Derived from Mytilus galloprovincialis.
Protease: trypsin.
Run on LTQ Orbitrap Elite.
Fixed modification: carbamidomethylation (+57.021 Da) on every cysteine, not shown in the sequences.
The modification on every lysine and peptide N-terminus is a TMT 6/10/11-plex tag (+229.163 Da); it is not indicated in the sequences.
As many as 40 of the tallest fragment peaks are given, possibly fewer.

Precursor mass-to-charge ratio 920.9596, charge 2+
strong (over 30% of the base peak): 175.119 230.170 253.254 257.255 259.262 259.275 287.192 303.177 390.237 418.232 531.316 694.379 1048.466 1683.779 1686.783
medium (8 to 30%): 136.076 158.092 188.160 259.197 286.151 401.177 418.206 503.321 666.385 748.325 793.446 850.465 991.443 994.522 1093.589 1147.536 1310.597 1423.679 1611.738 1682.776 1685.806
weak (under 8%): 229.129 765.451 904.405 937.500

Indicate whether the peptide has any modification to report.
No, there is none to report.

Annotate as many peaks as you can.
y1 175.119 | y3 303.177 | y4 418.206 | y8 748.325 | y10 904.405 | y11 991.443 | y12 1048.466 | y13 1147.536 | y14 1310.597 | y15 1423.679 | b1 287.192 | b2 418.232 | b3 531.316 | b4 694.379 | b5 793.446 | b6 850.465 | b7 937.500 | b8 994.522 | b9 1093.589 | y1-NH3 158.092 | y2-NH3 229.129 | y3-NH3 286.151 | y4-NH3 401.177 | a1 259.197 | a2 390.237 | a3 503.321 | a4 666.385 | a5 765.451 | Imm-Y 136.076 | intact tag 230.170

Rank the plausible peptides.
GMLYVGSGVSGGEDGAR [high, 99%]